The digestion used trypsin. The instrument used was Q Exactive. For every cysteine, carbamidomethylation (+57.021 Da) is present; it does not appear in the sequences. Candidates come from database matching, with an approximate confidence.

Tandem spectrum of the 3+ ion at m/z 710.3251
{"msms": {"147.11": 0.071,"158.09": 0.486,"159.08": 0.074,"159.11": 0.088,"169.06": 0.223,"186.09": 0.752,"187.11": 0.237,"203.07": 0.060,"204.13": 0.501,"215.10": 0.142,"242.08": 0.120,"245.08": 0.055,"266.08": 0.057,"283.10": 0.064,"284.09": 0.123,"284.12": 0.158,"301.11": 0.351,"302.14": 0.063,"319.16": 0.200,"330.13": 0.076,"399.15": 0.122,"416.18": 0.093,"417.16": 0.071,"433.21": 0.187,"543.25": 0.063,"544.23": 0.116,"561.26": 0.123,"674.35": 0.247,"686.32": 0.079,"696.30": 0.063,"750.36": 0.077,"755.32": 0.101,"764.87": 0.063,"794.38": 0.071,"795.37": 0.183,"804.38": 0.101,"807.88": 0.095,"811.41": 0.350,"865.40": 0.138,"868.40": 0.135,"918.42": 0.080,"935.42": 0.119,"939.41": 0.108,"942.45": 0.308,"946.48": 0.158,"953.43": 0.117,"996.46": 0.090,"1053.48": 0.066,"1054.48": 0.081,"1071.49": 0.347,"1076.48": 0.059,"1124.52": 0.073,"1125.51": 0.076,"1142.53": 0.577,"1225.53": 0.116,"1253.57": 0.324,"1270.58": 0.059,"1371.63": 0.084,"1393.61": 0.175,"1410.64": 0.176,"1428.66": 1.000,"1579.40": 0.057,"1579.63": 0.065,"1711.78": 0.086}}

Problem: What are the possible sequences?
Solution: NADVDSVGTQAEMHLQNN[Deamidated]GK
Estimated confidence: confident
Lower-ranked matches: n/a

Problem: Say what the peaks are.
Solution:
- y1, 147.11
- a2, 158.09
- int. GT, 159.08
- b2-17, 169.06
- b2, 186.09
- y2-17, 187.11
- int. DS, 203.07
- y2, 204.13
- int. DV, 215.10
- b3-18, 283.10
- b3-17, 284.09
- b3, 301.11
- y3-17, 302.14
- y3, 319.16
- int. DVD, 330.13
- y4-17, 416.18
- int. DVDS, 417.16
- y4, 433.21
- y5-17, 544.23
- y5, 561.26
- y6, 674.35
- y12^2, 686.32
- y7-17, 794.38
- y15^2, 807.88
- y7, 811.41
- y16^2, 865.40
- y8, 942.45
- y9-18, 1053.48
- y9, 1071.49
- y10-18, 1124.52
- y10-17, 1125.51
- y10, 1142.53
- y11-17, 1253.57
- y11, 1270.58
- y12, 1371.63
- y13-18, 1410.64
- y13, 1428.66
- y16-18, 1711.78